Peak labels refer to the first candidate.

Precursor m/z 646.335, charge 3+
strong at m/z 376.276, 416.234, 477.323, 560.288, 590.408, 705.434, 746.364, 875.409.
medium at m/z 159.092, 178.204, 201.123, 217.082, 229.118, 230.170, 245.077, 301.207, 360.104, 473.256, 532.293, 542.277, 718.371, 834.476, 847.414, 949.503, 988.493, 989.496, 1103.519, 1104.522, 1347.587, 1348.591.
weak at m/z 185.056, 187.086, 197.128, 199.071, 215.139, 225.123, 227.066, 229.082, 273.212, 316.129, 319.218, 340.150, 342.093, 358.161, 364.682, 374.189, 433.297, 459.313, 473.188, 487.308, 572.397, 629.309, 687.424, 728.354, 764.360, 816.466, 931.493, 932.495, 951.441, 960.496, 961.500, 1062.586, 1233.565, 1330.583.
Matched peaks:
y1: 376.28
y2: 477.32
y3: 590.41
y4: 705.43
y5: 834.48
y6: 949.50
y7: 1062.59
b1: 301.21
b2: 416.23
b3: 473.26
b4: 560.29
b5: 746.36
b6: 875.41
b7: 988.49
b8: 1103.52
b10: 1347.59
y2-H2O: 459.31
y3-H2O: 572.40
y4-H2O: 687.42
y5-H2O: 816.47
y6-H2O: 931.49
b4-H2O: 542.28
b5-H2O: 728.35
a1: 273.21
a4: 532.29
a5: 718.37
a6: 847.41
a7: 960.50
int LT-H2O: 197.13
int LD-CO: 201.12
int LT: 215.14
int DE-CO: 217.08
int DE-H2O: 227.07
int LD: 229.12
int DE: 245.08
int WE: 316.13
int ELD-H2O: 340.15
int DED-H2O: 342.09
int ELD: 358.16
int DED: 360.10
int LDED: 473.19
Imm-W: 159.09
tag ion: 230.17
y6-H2O M+1: 932.50
b7 M+1: 989.50
Peptide: [+229.1629]-AN[+0.9840]GSWELDEDLTK[+229.1629]
Estimated confidence: high, 99%
Competing matches: none in contention
Mods: a TMT 6/10/11-plex tag on the N-terminus, deamidation on N2 and a TMT 6/10/11-plex tag on K13
Explained intensity: 90%
Backbone bonds with an ion: 12 of 12
Protein match: von Willebrand factor A domain-containing protein 5A (Vwa5a, Q99KC8)
Taxon: Mus musculus
Order not shown by the fragments: none

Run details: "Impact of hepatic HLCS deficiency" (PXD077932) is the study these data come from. This one is from Mus musculus. The sample: run type: fraction series; material: liver; genotype: Hlcs floxed; time: 24 h fasted; tmt mix: eGFP-injected control and iCre-injected Hlcs liver knockout; fraction: 19. Protein digestion was performed with trypsin. For these measurements the instrument was Orbitrap Fusion Lumos and fragmentation was done by HCD.